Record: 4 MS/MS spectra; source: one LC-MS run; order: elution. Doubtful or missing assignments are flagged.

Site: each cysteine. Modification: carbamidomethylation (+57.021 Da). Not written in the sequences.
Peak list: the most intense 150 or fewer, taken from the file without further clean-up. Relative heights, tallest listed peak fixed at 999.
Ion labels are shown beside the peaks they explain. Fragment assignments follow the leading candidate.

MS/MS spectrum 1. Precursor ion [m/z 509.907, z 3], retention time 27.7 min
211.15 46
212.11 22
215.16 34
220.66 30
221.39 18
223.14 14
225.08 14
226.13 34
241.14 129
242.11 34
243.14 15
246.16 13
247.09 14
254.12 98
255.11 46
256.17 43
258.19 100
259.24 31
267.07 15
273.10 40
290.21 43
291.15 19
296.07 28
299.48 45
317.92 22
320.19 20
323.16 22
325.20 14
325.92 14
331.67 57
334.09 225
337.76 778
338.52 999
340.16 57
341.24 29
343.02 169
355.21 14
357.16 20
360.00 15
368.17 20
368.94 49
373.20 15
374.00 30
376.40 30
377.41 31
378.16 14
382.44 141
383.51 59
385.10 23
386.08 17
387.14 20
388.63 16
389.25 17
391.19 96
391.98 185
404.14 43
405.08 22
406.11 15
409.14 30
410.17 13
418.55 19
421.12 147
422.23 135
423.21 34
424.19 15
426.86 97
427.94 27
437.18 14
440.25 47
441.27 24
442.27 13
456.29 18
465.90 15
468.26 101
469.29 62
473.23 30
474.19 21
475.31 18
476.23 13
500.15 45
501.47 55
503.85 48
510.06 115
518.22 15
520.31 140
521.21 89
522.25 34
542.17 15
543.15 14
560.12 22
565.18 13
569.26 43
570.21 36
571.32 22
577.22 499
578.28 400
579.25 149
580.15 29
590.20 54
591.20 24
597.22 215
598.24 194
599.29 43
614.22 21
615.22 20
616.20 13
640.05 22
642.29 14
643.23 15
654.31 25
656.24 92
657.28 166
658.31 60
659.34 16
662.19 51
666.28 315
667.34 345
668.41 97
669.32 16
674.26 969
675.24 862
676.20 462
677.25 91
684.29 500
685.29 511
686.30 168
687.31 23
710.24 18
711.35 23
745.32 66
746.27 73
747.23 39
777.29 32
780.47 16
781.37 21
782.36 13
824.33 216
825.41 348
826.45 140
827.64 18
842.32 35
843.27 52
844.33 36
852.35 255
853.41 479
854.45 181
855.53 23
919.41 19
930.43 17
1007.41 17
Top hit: unassigned

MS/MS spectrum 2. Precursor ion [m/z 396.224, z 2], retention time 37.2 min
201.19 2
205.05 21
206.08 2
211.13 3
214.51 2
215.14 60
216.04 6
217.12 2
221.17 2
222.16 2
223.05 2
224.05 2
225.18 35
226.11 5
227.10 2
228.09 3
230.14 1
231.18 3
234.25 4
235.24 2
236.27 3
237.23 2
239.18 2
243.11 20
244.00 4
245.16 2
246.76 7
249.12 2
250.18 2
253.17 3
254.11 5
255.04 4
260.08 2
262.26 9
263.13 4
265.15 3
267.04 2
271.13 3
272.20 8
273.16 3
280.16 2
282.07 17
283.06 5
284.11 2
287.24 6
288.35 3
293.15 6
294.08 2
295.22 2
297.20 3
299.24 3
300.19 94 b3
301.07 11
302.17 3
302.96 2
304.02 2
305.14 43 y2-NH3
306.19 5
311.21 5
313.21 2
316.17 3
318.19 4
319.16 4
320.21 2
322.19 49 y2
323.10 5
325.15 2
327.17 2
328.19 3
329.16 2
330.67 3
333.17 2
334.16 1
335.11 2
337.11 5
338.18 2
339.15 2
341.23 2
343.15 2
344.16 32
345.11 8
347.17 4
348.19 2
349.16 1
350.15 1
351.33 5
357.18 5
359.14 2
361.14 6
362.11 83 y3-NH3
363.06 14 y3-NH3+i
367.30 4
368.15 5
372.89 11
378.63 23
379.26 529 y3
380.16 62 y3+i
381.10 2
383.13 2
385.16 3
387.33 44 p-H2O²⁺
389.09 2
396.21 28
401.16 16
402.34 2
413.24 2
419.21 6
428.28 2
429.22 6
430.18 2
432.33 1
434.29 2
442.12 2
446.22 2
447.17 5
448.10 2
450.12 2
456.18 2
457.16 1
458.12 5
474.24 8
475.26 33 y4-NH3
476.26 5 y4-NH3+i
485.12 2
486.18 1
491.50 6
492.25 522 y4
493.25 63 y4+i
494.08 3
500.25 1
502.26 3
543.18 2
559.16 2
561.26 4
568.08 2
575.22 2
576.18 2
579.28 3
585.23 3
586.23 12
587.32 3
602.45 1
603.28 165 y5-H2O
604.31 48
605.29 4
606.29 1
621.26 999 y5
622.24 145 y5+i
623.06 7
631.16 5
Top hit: GIEIGFR
Estimated probability: 0.90
Runners-up: none
Mods: none; Protein match: N-acetyldiaminopimelate deacetylase (ykuR, O34916)

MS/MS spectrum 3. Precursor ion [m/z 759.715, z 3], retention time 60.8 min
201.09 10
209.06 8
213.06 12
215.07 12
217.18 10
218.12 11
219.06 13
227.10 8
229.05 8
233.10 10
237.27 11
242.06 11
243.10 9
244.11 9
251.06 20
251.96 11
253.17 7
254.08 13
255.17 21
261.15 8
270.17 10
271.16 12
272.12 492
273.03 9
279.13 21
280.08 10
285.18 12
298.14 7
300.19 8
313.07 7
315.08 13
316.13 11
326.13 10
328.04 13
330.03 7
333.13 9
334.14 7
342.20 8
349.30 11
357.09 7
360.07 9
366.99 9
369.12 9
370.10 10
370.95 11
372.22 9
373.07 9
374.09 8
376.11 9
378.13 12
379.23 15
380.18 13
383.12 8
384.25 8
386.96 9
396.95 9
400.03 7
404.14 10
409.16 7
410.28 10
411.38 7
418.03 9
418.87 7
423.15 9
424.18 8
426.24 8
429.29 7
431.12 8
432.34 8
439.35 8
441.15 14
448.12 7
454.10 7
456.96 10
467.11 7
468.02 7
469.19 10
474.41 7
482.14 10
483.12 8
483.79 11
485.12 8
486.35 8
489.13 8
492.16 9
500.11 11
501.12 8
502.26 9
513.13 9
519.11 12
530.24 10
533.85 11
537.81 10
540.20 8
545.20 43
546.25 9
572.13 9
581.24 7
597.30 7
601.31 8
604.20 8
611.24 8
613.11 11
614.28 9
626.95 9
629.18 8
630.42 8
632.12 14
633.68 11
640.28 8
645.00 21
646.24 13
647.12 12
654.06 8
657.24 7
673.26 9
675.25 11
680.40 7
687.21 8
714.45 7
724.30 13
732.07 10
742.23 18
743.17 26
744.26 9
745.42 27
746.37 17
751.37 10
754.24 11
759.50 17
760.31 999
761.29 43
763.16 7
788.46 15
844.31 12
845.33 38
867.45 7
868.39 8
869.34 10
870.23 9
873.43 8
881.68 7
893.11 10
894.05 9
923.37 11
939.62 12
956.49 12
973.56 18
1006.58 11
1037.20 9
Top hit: no peptide assigned

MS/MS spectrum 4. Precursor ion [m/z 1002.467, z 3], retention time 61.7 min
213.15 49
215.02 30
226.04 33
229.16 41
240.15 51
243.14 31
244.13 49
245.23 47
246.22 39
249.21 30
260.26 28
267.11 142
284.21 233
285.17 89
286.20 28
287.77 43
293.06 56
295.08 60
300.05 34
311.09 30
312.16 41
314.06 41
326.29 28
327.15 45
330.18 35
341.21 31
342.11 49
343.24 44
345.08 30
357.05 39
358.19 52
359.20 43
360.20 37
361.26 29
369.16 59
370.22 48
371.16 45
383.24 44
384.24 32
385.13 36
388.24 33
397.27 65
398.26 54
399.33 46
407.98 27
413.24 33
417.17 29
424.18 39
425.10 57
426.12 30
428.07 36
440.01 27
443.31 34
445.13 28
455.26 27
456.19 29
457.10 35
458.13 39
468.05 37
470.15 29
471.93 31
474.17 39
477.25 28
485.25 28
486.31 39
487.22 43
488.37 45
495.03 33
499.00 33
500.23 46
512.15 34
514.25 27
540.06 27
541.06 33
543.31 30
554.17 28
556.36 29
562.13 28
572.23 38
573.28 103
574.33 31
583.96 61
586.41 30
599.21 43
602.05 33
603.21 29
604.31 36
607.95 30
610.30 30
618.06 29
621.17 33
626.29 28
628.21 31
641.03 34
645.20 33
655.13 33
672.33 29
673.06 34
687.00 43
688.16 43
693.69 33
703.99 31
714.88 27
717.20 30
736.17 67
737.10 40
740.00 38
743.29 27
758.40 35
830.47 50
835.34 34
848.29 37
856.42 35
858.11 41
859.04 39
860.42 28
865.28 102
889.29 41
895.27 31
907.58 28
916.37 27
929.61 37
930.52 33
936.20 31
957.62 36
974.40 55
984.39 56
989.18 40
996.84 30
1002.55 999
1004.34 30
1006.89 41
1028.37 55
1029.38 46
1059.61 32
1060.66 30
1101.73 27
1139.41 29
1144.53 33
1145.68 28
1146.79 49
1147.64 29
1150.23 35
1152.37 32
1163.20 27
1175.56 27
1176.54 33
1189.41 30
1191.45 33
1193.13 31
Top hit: no peptide assigned

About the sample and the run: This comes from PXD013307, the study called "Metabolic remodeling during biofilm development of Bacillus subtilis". Origin (species): Bacillus subtilis subsp. subtilis NCIB 3610 = ATCC 6051 = DSM 10. Cell pellets lysed in 6 M guanidine HCl with heating, methanol precipitation, reduction/alkylation (TCEP/CAA) in urea, overnight trypsin digestion, Strata-X desalting; peptides analysed by nanoLC-MS/MS on Orbitrap instruments. Experimental condition: strain: NCIB 3610; material: pellicle biofilm cells; time: 32 h. The peptides come from proteins digested with trypsin. The method of fragmentation was HCD. Fragment tolerance: 0.5 m/z.